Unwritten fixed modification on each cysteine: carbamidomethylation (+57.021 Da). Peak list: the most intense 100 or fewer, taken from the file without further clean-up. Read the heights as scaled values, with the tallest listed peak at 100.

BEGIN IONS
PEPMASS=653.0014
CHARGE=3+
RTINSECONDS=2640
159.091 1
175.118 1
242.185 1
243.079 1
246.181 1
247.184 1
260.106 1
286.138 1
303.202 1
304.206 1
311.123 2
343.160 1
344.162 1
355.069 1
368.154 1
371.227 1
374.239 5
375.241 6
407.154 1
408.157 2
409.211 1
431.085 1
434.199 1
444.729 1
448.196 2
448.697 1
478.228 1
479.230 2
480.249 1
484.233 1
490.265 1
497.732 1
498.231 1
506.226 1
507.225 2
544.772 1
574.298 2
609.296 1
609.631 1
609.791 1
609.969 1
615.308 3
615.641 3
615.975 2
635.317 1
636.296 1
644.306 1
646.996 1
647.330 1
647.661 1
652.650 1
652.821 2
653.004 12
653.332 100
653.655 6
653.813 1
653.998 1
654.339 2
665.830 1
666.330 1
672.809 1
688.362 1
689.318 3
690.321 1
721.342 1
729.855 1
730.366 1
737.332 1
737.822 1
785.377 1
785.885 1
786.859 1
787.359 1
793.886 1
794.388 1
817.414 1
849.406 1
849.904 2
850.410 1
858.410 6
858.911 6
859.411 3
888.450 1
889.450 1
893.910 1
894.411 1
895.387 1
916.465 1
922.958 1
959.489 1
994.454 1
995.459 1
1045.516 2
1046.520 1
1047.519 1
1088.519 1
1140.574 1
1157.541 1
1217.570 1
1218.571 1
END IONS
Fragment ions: y_1 +R = 175.118, y_5 = 574.298, y_6 +D = 689.318, y_7 +K = 817.414, y_7(2+) = 409.211, y_8 +A = 888.450, y_8(2+) = 444.729, y_9 +A = 959.489, y_9(2+) = 480.249, y_10 +E = 1088.519, y_10(2+) = 544.772, y_11 +E = 1217.570, y_11(2+) = 609.296, y_12(2+) +L = 665.830, y_13(2+) +Q = 729.855, y_14(2+) +Q = 793.886, y_15(2+) +E = 858.410, y_16(3+) +K = 615.308, b_2 +LK = 242.185, b_3 +E = 371.227, b_10 = 1140.574, y_13-NH3(2+) = 721.342, y_14-NH3(2+) = 785.377, y_15-H2O(2+) = 849.406, y_15-NH3(2+) = 849.904, precursor-H2O(3+) = 646.996, precursor-NH3(3+) = 647.330, precursor(3+) = 653.004, y_16(3+)+i = 615.641, y_16(3+)+2i = 615.975, precursor-NH3(3+)+i = 647.661, y_12(2+)+i = 666.330, y_6+i = 690.321, y_14-NH3(2+)+i = 785.885, y_14(2+)+i = 794.388, y_15-NH3(2+)+i = 850.410, y_15(2+)+i = 858.911, y_15(2+)+2i = 859.411, y_8+i = 889.450, y_11+i = 1218.571
Leading candidate: LKEQQLEEAAKDQEAAR
Probability: 99%
Precursor error: -4.5 ppm | Matched intensity: 28% | Bonds covered: 13 of 16 | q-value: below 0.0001 | Measured neutral mass: 1955.982 Da

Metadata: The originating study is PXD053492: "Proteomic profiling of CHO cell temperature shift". Biological source: Cricetulus griseus. Enzyme used for proteolysis: trypsin. Recorded with HCD fragmentation (instrument: Orbitrap Eclipse).